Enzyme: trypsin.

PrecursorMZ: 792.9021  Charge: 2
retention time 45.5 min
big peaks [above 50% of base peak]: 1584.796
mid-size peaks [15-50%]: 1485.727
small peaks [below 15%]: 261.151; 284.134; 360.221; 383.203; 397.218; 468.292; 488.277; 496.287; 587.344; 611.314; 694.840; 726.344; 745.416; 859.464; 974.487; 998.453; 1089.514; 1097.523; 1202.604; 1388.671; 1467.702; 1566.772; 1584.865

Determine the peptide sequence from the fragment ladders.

Precursor m/z 792.9021, charge 2+, neutral mass 1583.790 Da.

y ions: C-terminus first, starting mass water plus a proton (19.018):
y2 261.151: +242.133 = a mass that would fit E + L/I, or K + N
y3 360.221: +99.070 = V
y4 488.277: +128.056 = Q
y5 587.344: +99.067 = V
y7 745.416: +158.072 = a mass that would fit A + S, or G + T
y8 859.464: +114.048 = N
y9 974.487: +115.023 = D
y10 1089.514: +115.027 = D
y11 1202.604: +113.090 = L/I
y12 1388.671: +186.067 = W
y13 1485.727: +97.056 = P
Beyond the last y ion, up to the whole peptide (MH+): 99.07 = V

b-ion series, N-terminus onward, starting at 1.007 (a proton):
b(n) 383.203: +382.196 = residues not identified by this step
b(n) 496.287: +113.084 = L/I
b(n) 611.314: +115.027 = D
b(n) 726.344: +115.030 = D
b(n) 998.453: +272.109 = residues not identified by this step
b(n) 1097.523: +99.070 = V

Combined: VPWLDDN{158.072}VQV{242.133}. These steps give only the mass of each gap. L = Leu or Ile.

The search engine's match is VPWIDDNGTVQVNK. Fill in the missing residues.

158.072: GT, 158.069 by calculation
242.133: NK, 242.138 by calculation
The peptide's calculated mass is 1583.794 Da.

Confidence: 99%
Interpreted peaks: 261.15 y2; 360.22 y3; 488.28 y4; 587.34 y5; 745.42 y7; 859.46 y8; 974.49 y9; 1089.51 y10; 1202.60 y11; 1388.67 y12; 694.84 y12^2+; 1485.73 y13; 383.20 b3; 496.29 b4; 611.31 b5; 726.34 b6; 998.45 b9; 1097.52 b10; 1467.70 y13-H2O; 468.29 a4; 1584.80 p; 397.22 internal PWI